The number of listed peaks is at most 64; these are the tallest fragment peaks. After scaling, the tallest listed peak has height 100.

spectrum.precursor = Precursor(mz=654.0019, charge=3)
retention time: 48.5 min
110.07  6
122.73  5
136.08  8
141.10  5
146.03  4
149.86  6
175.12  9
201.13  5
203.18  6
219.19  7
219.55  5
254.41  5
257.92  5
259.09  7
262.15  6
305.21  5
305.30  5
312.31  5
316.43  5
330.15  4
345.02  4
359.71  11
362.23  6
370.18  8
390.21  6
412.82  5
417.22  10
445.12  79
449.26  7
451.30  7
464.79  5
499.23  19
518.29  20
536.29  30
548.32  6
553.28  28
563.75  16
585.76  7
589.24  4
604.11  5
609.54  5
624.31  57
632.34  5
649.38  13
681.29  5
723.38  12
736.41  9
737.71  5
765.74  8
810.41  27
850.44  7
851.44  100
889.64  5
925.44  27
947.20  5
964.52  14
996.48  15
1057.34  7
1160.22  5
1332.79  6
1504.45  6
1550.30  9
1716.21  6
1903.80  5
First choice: [iTRAQ8plex]-GSSISDLADSVAYQSR - 0.99
Modifications: an iTRAQ 8-plex tag on the N-terminus; Elemental formula: C75[13C]7H134N23[15N]O31; Precursor mass error: -0.7 ppm; Share of listed intensity explained: 53%; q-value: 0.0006; Order taken from the database: none
Interpreted peaks:
| m/z | ion |
|---|---|
| 136.08 | imm(Y) |
| 175.12 | y1 |
| 201.13 | internal-SI |
| 262.15 | y2 |
| 362.23 | b1 |
| 390.21 | y3 |
| 449.26 | b2 |
| 518.29 | b3-H2O |
| 536.29 | b3 |
| 553.28 | y4 |
| 624.31 | y5 |
| 649.38 | b4 |
| 723.38 | y6 |
| 736.41 | b5 |
| 810.41 | y7 |
| 851.44 | b6 |
| 925.44 | y8 |
| 964.52 | b7 |
| 996.48 | y9 |

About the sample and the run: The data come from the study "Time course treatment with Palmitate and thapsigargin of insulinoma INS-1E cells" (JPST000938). This sample is of Rattus rattus origin. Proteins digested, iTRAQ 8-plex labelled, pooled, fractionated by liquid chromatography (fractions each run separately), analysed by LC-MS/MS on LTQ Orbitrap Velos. Sample conditions: material: INS-1E insulinoma cells; strain: INS-1E. The proteins were cleaved with trypsin. The mass spectrometer used was LTQ Orbitrap Velos, with HCD as the fragmentation method.